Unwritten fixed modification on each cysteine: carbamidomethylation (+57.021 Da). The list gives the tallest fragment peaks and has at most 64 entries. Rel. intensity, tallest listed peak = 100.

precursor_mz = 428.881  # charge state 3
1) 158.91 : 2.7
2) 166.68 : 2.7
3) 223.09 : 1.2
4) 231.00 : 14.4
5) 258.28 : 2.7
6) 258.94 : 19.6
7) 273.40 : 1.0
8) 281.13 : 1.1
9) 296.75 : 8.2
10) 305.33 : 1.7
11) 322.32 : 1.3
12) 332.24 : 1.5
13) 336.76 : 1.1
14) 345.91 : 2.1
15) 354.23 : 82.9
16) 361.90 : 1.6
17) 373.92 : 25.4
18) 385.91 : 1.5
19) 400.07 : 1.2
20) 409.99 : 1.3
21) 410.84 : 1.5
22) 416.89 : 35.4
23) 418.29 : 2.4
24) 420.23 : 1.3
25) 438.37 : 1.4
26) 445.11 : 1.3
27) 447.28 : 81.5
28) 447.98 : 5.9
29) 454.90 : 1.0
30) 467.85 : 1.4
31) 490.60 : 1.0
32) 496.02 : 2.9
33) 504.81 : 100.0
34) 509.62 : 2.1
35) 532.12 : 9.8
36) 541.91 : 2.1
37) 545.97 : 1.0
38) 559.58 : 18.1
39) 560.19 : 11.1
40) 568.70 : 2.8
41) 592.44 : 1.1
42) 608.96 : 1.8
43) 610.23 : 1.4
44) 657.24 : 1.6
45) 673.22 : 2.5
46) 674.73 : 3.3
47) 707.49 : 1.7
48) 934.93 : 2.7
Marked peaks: 166.68 = y(3)++; 296.75 = y(5)++; 354.23 = y(6)++; 447.28 = y(7)++; 504.81 = y(8)++; 258.28 = y(2)-NH3; 258.94 = b(2)-H2O; 560.19 = b(4)-H2O; 158.91 = W immonium
Call: EFDWDFIGKK [firm, 99%]
Molecular formula: C62H85N13O17
Explained intensity: 65%
Bond coverage: 5 of 9
Protein's organism: Akkermansia muciniphila
Neutral mass: 1283.621 Da
Residues whose order the peaks leave open: E1-F2, F6-I7, G8-K10

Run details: Biological source: Akkermansia muciniphila ATCC BAA-835. The sample: strain: Muc T (ATCC BAA-835); material: cells; genotype: wild type; medium: basal medium with 0.5% purified mucin; time: 15 h. For digestion, trypsin was used. Acquisition details: instrument LTQ Orbitrap, fragmentation CID. Fragments were measured at unit resolution, so match them within 0.5 m/z.